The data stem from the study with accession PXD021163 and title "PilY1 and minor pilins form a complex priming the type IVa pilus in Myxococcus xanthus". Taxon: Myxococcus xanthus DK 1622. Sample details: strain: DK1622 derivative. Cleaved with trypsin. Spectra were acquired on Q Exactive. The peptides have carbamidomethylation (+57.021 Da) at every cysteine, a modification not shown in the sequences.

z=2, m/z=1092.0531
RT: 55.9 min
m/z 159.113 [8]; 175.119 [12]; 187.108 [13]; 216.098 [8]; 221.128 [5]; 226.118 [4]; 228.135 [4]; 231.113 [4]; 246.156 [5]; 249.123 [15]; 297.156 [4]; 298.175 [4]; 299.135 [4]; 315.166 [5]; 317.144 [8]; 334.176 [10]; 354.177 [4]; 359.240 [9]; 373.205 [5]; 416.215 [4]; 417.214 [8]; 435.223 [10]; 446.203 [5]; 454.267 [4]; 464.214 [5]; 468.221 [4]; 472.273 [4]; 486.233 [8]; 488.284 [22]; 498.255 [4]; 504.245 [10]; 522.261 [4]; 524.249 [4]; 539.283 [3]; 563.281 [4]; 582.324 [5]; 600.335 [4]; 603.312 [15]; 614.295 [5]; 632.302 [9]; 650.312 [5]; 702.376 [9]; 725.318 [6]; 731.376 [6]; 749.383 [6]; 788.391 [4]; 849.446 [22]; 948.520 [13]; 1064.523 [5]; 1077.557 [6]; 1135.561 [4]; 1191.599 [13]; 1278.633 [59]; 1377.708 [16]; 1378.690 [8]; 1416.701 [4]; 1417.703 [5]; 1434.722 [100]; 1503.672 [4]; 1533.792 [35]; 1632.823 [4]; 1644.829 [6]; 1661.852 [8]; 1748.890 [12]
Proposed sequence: SVFTSQVGVSNEVFVDELAR
Est. probability: 99%
Modified residues: none
Calculated monoisotopic mass: 2182.0906 Da
Error: +0.5 ppm
Explained intensity: 84%
Precursor neutral mass: 2182.092 Da
Marked peaks: 175.119 is y1, 246.156 is y2, 359.240 is y3, 488.284 is y4, 603.312 is y5, 702.376 is y6, 849.446 is y7, 948.520 is y8, 1077.557 is y9, 1191.599 is y10, 1278.633 is y11, 1377.708 is y12, 1434.722 is y13, 1533.792 is y14, 1661.852 is y15, 1748.890 is y16, 187.108 is b2, 334.176 is b3, 435.223 is b4, 522.261 is b5, 650.312 is b6, 749.383 is b7, 1416.701 is y13-H2O, 1417.703 is y13-NH3, 1644.829 is y15-NH3, 417.214 is b4-H2O, 504.245 is b5-H2O, 632.302 is b6-H2O, 731.376 is b7-H2O, 788.391 is b8-H2O, 159.113 is a2, 216.098 is internal-SQ, 221.128 is internal-FT-CO, 228.135 is internal-QV, 231.113 is internal-FT-H2O, 249.123 is internal-FT, 297.156 is internal-SQV-H2O, 299.135 is internal-TSQ-H2O, 315.166 is internal-SQV, 317.144 is internal-TSQ, 416.215 is internal-TSQV, 464.214 is internal-FTSQ